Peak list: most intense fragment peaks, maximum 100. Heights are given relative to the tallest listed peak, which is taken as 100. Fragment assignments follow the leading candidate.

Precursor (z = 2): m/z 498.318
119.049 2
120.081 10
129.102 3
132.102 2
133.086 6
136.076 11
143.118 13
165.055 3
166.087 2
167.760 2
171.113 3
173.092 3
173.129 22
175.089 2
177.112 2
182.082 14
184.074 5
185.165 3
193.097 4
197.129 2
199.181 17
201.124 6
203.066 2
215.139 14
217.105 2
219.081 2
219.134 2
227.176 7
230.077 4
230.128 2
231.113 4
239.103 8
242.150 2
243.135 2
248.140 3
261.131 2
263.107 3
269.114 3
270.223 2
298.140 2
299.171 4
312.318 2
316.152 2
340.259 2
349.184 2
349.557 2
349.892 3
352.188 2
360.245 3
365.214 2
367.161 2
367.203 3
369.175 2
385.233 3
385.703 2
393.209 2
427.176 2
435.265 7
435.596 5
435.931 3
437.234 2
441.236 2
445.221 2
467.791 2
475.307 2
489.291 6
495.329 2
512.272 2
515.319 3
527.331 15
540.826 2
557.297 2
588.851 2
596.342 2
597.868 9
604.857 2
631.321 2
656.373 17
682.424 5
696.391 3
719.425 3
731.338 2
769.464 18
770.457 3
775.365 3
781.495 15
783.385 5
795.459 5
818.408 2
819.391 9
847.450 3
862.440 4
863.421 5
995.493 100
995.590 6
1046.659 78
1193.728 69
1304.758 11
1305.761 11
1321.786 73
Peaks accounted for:
- y(7), 769.464
- y(6), 656.373
- a(2), 199.181
- b(7), 781.495
- y(2), 215.139
- b(2), 227.176
- b(6), 682.424
- y(7)^2+, 385.233
- b(3), 340.259
- y(2)-18, 197.129
Interpretation: LLLREGVPV
How sure: probable, 90%
Modifications: none
Elemental formula: C46H82N12O12
Calculated mass: 994.6175 Da
Bonds covered: 4 of 8
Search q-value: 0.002

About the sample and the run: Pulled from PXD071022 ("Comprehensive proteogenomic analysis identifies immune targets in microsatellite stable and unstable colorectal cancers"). The material is from Homo sapiens. Conditions of this sample: material: primary tumor tissue (colon); clinical group: colorectal signet ring cell carcinoma; extract: HLA class I peptides (W6/32 immunoprecipitation). No enzymatic digestion preceded the measurement of these peptides. The mass spectrometer was Orbitrap Ascend.